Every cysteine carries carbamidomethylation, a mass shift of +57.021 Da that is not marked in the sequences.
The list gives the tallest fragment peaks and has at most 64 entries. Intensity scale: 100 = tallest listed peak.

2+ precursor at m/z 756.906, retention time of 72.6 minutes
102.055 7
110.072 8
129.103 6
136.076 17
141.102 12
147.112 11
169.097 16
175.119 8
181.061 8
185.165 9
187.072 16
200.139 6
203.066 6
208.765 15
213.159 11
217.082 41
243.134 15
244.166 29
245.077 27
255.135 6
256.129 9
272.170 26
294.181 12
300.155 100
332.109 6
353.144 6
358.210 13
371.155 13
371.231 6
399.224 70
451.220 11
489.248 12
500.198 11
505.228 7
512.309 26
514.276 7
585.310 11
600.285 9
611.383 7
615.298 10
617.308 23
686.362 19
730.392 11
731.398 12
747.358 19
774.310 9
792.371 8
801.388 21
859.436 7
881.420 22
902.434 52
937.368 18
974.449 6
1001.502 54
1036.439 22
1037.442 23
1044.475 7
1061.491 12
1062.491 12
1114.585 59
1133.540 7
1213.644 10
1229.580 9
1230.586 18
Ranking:
  DALVIVTDTANQPR [0.99]
Modifications: none
Calculated monoisotopic mass: 1511.7944 Da
From protein: DHH family phosphoesterase (BSQ49_03665, A0A3Q8C922)
Location: 75-88
Taxon: Liquorilactobacillus hordei
Observed mass: 1511.797 Da
Residues the ladder does not order: D1-A2, N11-Q12
Peak labels: 300.155: b3, 399.224: b4, 1114.585: y10, 1001.502: y9, 902.434: y8, 217.082: int. TD, 272.170: y2, 512.309: b5, 801.388: y7, 686.362: y6, 187.072: b2, 213.159: int. LV, 585.310: y5, 1213.644: y11, 185.165: int. LV-CO, 175.119: y1, 514.276: y4, 611.383: b6, 371.231: a4
Looks chimeric with: DEGTSFHYVPASDEIQMNPK, charge 3, m/z 755.68; its peaks: 147.112: y1, 244.166: y2, 245.077: b2, 358.210: y3, 489.248: y4, 617.308: y5, 730.392: y6, 774.310: b7, 859.436: y7, 937.368: b8, 1036.439: b9, 1061.491: y9, 1229.580: y11

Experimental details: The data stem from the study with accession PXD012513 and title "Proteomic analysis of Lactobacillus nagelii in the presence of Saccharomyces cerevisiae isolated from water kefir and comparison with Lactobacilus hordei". Cultures TCA-precipitated, acetone washed, urea lysis with glass-bead disruption, DTT reduction, chloroacetamide alkylation, trypsin digestion, C18 desalting; nanoLC C18 120 min gradient on Q Exactive HF, data-dependent HCD, label-free. Recorded for this sample: organism: Liquorilactobacillus hordei; strain: TMW 1.1822; material: whole culture cells; treatment: none (single culture); time: 10 hour; medium: water kefir medium. Proteins were digested with trypsin. Run on Q Exactive HF, fragmented with HCD.